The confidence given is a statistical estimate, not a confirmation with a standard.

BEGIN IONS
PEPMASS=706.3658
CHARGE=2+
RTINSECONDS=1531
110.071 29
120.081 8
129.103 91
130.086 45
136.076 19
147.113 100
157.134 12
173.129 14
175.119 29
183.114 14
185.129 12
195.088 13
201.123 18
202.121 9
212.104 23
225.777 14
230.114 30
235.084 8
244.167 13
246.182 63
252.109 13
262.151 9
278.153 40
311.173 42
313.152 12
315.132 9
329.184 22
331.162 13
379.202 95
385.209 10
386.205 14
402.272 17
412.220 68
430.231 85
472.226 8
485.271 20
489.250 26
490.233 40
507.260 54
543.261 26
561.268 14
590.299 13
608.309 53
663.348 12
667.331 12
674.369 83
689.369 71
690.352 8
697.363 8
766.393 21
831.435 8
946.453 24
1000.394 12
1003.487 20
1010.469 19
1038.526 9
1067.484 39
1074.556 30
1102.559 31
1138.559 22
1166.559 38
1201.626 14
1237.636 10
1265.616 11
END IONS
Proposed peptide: RYSM[Oxidation]LVEDGVVK - 99%
Chemical formula: C61H102N16O20S
Error: -0.5 ppm
Explained intensity: 38%
Backbone bonds with an ion: 5 of 11
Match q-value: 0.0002
Precursor neutral mass: 1410.717 Da
Order taken from the database: R1-V6, E7-D8
Fragment ions: {"129.103": "y1-H2O", "130.086": "y1-NH3", "136.076": "immonium Y", "147.113": "y1", "246.182": "y2", "402.272": "y4", "674.369": "prec-CH4SO^2", "697.363": "prec-H2O^2", "766.393": "b6", "831.435": "b7-CH4SO", "1003.487": "b9-CH4SO", "1010.469": "b8", "1067.484": "b9", "1074.556": "y10-H2O", "1102.559": "b10-CH4SO", "1138.559": "a10", "1166.559": "b10", "1201.626": "b11-CH4SO", "1265.616": "b11"}

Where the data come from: The peptides result from digestion with trypsin. Fragmentation was done with HCD.